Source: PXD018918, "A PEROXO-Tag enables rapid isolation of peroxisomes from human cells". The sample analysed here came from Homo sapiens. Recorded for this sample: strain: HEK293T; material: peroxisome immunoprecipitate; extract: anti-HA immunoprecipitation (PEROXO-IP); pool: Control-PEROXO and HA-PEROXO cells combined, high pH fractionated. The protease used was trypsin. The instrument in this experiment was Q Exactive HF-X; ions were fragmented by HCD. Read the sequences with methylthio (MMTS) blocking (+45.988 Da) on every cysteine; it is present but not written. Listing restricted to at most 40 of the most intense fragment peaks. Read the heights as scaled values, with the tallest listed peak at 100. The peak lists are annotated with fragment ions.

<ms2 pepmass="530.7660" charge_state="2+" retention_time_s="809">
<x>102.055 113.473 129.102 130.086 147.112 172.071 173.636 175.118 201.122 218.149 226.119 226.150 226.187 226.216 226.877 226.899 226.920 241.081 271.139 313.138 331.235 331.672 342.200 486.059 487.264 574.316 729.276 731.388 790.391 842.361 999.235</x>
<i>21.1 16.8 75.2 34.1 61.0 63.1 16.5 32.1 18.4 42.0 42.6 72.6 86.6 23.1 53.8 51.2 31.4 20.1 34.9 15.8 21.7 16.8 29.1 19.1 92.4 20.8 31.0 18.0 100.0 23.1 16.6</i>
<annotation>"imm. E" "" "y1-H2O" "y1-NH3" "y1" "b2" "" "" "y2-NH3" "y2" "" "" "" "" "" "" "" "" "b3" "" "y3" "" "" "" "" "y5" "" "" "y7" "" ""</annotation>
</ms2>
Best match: NGVSEENLAK
Conf.: 0.99
Modifications: none
Chemical formula: C43H73N13O18
Matched intensity: 41%
Cleavages seen: 6 of 9
Protein: Syntaxin-binding protein 2 (STXBP2, Q15833)
Location: 415-424
Organism: Homo sapiens
Neutral mass: 1059.517 Da